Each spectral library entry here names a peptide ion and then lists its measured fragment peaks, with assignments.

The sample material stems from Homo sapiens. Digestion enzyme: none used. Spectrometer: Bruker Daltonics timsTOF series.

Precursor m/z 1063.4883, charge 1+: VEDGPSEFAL
314.129	6	internal PSE
353.136	8	?
422.109	6	?
441.207	5	?
450.155	13	?
463.164	6	?
468.169	14	?
474.175	6	?
485.192	11	?
498.211	7	b5
514.227	8	?
517.227	8	?
532.239	11	internal PSEFA
538.230	7	?
540.206	6	?
549.214	5	?
557.243	12	a6
561.251	8	?
567.233	25	b6-H2O
571.241	8	?
585.246	18	b6
589.242	9	?
597.211	21	?
602.266	11	?
615.226	25	?
617.280	12	?
622.212	9	?
633.249	34	?
651.250	9	?
663.325	31	y6
669.264	10	?
678.265	17	?
686.285	23	a7
689.324	8	?
696.279	44	b7-H2O
704.290	27	?
714.291	100	b7
717.302	6	?
720.349	36	y7
722.287	9	?
726.270	6	?
732.319	8	?
744.287	12	?
759.345	6	?
762.288	11	?
767.319	7	?
786.339	7	?
797.318	13	?
799.343	7	?
815.319	27	?
817.354	11	?
825.337	8	?
833.323	35	?
835.374	36	y8
843.345	39	b8-H2O
857.362	6	?
861.355	79	b8
887.389	8	?
896.368	8	?
904.380	14	?
914.381	28	b9-H2O
932.392	62	b9
1028.478	7	?
1045.471	35	precursor-H2O
Chance of being right: 99%

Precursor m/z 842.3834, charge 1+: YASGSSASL
277.108	15	?
285.117	18	?
290.140	20	?
303.122	15	internal ASGS
354.134	66	?
372.144	55	?
377.187	17	?
379.153	13	b4
390.160	34	?
391.156	19	?
398.163	20	?
403.157	13	?
415.177	20	?
420.187	19	?
421.172	54	?
425.165	31	?
430.166	23	?
441.165	37	?
443.182	26	?
446.219	15	y5-H2O
447.175	16	?
449.178	29	?
454.190	17	?
459.179	45	?
461.196	30	?
466.186	30	b5
477.186	39	?
486.199	19	?
492.205	13	?
494.243	16	?
499.192	21	?
501.209	35	?
503.236	13	y6-H2O
507.215	25	?
509.195	29	?
517.200	50	?
521.249	14	y6
535.210	100	b6-H2O
543.211	32	?
553.219	52	b6
561.230	24	?
565.284	13	?
570.261	13	?
571.203	17	?
572.264	21	?
578.253	60	?
579.245	28	?
588.235	28	?
590.270	33	y7-H2O
596.257	49	a7
606.241	69	b7-H2O
608.279	31	y7
622.248	13	?
624.254	50	b7
643.300	21	?
661.268	15	?
668.281	18	?
675.272	44	?
679.320	29	y8
693.275	61	b8-H2O
711.278	44	b8
789.305	18	?
806.360	17	?
824.378	78	precursor-H2O
Chance of being right: 99%

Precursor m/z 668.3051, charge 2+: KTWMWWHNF
246.073	3	?
270.113	2	?
399.178	3	y3-H2O
416.228	3	b3
417.182	7	y3
420.169	3	?
439.178	2	?
454.237	2	?
457.249	2	?
504.201	3	internal WMW
505.736	3	?
514.743	3	?
527.202	2	?
548.277	3	?
572.266	3	?
574.343	2	?
585.763	11	b8²⁺
586.262	16	?
590.592	2	?
590.974	2	?
603.262	19	y4
649.704	2	?
650.777	4	?
661.922	2	?
663.496	2	?
673.932	2	?
686.416	3	?
715.022	2	?
716.292	2	?
717.336	4	?
733.344	6	b5
739.368	2	?
772.319	3	y5-NH3
785.494	2	?
789.339	22	y5
791.341	5	?
827.334	2	?
848.150	2	?
870.398	2	?
891.432	2	a6
895.302	2	?
902.401	4	b6-NH3
919.431	4	b6
920.384	9	y6
928.321	3	?
929.384	3	?
941.382	2	?
1011.578	2	?
1028.497	3	a7
1037.493	4	?
1056.489	18	b7
1106.457	16	y7
1108.463	2	?
1153.496	4	b8-NH3
1188.528	11	?
1189.511	3	?
1207.502	13	y8
1273.546	4	?
1290.582	9	?
1315.764	4	?
1318.574	35	?
1335.601	100	precursor
1377.672	5	?
2287.081	2	?
Chance of being right: 99%

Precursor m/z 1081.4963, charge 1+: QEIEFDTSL
326.166	7	?
354.160	10	?
371.181	17	?
374.134	7	internal EFD-H2O
387.080	50	?
389.077	13	?
392.146	8	internal EFD
399.177	8	?
475.177	15	?
482.217	14	b4-H2O
483.205	100	b4-NH3
500.230	48	b4
505.219	14	internal IEFD
535.202	13	?
544.193	11	?
565.260	9	?
569.258	11	?
580.218	9	?
582.273	16	y5
587.238	7	?
597.248	13	?
602.255	14	?
606.281	12	?
619.301	10	a5
629.288	11	b5-H2O
630.274	24	b5-NH3
631.268	9	b5-NH3+i
647.299	53	b5
676.292	11	?
691.301	9	?
693.306	18	y6-H2O
694.142	7	?
708.304	14	?
711.319	20	y6
712.306	9	?
717.310	13	?
742.331	10	?
744.309	9	b6-H2O
745.309	30	?
749.305	8	?
762.326	59	b6
803.356	14	?
806.392	14	y7-H2O
820.329	8	?
824.395	13	y7
828.340	11	?
830.330	7	?
837.330	15	?
845.357	14	b7-H2O
846.341	25	b7-NH3
863.369	45	b7
914.380	10	?
915.380	34	?
922.405	6	?
932.382	11	b8-H2O
933.406	25	?
950.370	28	?
1001.521	6	?
1020.462	8	?
1045.477	8	?
1046.478	33	?
1063.495	83	precursor-H2O
1065.489	13	?
1083.599	9	?
Chance of being right: 99%